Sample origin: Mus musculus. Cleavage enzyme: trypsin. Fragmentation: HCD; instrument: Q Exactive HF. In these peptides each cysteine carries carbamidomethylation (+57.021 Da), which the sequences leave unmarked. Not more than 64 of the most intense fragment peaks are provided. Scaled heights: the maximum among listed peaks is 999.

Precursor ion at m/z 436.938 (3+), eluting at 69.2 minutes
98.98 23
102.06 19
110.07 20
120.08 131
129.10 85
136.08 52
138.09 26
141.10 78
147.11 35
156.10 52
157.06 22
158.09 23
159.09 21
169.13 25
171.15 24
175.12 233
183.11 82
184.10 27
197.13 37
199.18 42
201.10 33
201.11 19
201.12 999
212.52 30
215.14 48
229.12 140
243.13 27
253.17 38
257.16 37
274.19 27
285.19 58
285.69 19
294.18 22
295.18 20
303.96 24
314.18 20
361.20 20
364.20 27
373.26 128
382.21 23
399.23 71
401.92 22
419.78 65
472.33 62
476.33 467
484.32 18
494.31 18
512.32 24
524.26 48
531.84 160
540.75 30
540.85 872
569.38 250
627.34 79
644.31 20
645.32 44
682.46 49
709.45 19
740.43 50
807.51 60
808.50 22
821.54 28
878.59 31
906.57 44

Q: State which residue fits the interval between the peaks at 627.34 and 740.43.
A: The distance between the peaks is 113.09, which fits the residue mass of leucine or isoleucine (L/I), 113.08.

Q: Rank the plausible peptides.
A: DLEIRIPVVVR (confident)

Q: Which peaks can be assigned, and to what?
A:
201.12 → a2+
540.85 → y9++
476.33 → y8++
569.38 → y5+
175.12 → y1+
531.84 → y9-H2O++
229.12 → b2+
373.26 → y3+
627.34 → b5+
399.23 → internal EIR
419.78 → y7++
472.33 → y4+
285.19 → y5++
740.43 → b6+
682.46 → y6+
215.14 → internal LE-CO
257.16 → y2-NH3+
197.13 → internal PV
821.54 → y7-NH3+
274.19 → y2+
243.13 → internal LE
169.13 → internal PV-CO
512.32 → internal LEIR
158.09 → y1-NH3+
314.18 → b5++
102.06 → imm(E)